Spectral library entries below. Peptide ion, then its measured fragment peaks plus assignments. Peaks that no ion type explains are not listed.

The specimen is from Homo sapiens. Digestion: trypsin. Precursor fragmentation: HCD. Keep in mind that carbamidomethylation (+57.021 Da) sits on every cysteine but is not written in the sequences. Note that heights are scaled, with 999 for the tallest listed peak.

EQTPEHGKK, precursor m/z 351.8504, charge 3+
Ion at 102.055, int. 173 a1
Ion at 110.071, int. 424 imm H
Ion at 129.102, int. 705 y1-H2O
Ion at 130.086, int. 318 y1-NH3
Ion at 147.113, int. 363 y1
Ion at 186.124, int. 90 int GK
Ion at 199.107, int. 214 int TP
Ion at 227.102, int. 129 int PE
Ion at 240.098, int. 450 b2-H2O
Ion at 323.182, int. 148 int HGK
Ion at 332.229, int. 178 y3
Ion at 339.190, int. 246 y6-H2O++
Ion at 348.195, int. 999 y6++
Ion at 389.714, int. 93 y7-H2O++
Ion at 398.719, int. 278 y7++
Ion at 451.277, int. 90 y4-H2O
Ion at 454.236, int. 166 y8-NH3++
Ion at 469.288, int. 308 y4
Ion at 549.279, int. 114 int PEHGK
Ion at 598.331, int. 164 y5
Ion at 695.382, int. 120 y6
Chance of being right: 99%

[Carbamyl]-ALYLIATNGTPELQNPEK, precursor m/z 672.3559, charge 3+
Ion at 115.051, int. 128 b1
Ion at 129.102, int. 88 y1-H2O
Ion at 136.076, int. 460 imm Y
Ion at 147.113, int. 105 y1
Ion at 157.134, int. 85 int IA-CO
Ion at 185.129, int. 93 int IA
Ion at 199.108, int. 104 int TP
Ion at 199.181, int. 121 int LI-CO
Ion at 200.140, int. 122 a2
Ion at 216.098, int. 60 int TN
Ion at 227.103, int. 190 int PE
Ion at 227.176, int. 92 int LI
Ion at 228.134, int. 877 b2
Ion at 249.160, int. 129 int LY-CO
Ion at 273.119, int. 66 int TNG
Ion at 277.155, int. 163 int LY
Ion at 363.203, int. 101 a3
Ion at 373.209, int. 234 y3
Ion at 390.240, int. 67 int LYL
Ion at 391.198, int. 729 b3
Ion at 477.749, int. 477 y8++
Ion at 487.252, int. 168 y4
Ion at 504.282, int. 397 b4
Ion at 582.288, int. 105 int PELQN
Ion at 615.311, int. 107 y5
Ion at 617.368, int. 123 b5
Ion at 728.394, int. 213 y6
Ion at 857.437, int. 113 y7
Ion at 954.490, int. 999 y8
Ion at 1112.562, int. 90 y10
Chance of being right: 99%

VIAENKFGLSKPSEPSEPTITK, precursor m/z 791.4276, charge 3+
Ion at 129.102, int. 506 y1-H2O
Ion at 147.112, int. 150 y1
Ion at 157.097, int. 83 int PS-CO
Ion at 185.092, int. 82 int PS
Ion at 185.164, int. 999 a2
Ion at 201.087, int. 86 int AE
Ion at 213.159, int. 388 b2
Ion at 216.134, int. 163 int SK
Ion at 243.144, int. 148 int NK
Ion at 244.092, int. 256 int EN
Ion at 248.160, int. 340 y2
Ion at 284.196, int. 156 b3
Ion at 296.123, int. 239 int PSE-H2O
Ion at 314.134, int. 178 int PSE
Ion at 315.130, int. 86 int AEN
Ion at 361.244, int. 84 y3
Ion at 413.237, int. 95 b4
Ion at 559.343, int. 496 y5
Ion at 593.302, int. 142 y11++
Ion at 627.258, int. 90 int PSEPSE
Ion at 802.448, int. 85 b7
Ion at 859.457, int. 108 b8
Ion at 872.470, int. 594 y8
Ion at 1001.517, int. 100 y9
Ion at 1080.561, int. 193 y20++
Ion at 1088.538, int. 137 y10
Ion at 1185.597, int. 639 y11
Chance of being right: 99%

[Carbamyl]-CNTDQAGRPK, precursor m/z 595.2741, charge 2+
Ion at 129.102, int. 299 y1-H2O
Ion at 133.043, int. 622 imm C(cam)
Ion at 147.113, int. 200 y1
Ion at 176.049, int. 803 a1
Ion at 204.044, int. 999 b1
Ion at 216.098, int. 108 int NT
Ion at 226.155, int. 146 y2-H2O
Ion at 244.166, int. 493 y2
Ion at 301.060, int. 129 b2-NH3
Ion at 318.086, int. 197 b2
Ion at 419.134, int. 145 b3
Ion at 427.726, int. 132 y8-H2O++
Ion at 436.734, int. 103 y8++
Ion at 457.288, int. 673 y4
Ion at 485.244, int. 107 y9-NH3++
Ion at 493.756, int. 153 y9++
Ion at 528.327, int. 689 y5
Ion at 586.267, int. 111 precursor-H2O++
Ion at 586.759, int. 753 precursor-NH3++
Ion at 639.357, int. 314 y6-NH3
Ion at 656.383, int. 767 y6
Ion at 771.410, int. 818 y7
Ion at 872.458, int. 582 y8
Ion at 929.348, int. 126 b8-NH3
Ion at 946.377, int. 180 b8
Ion at 969.475, int. 251 y9-NH3
Ion at 986.501, int. 868 y9
Chance of being right: 99%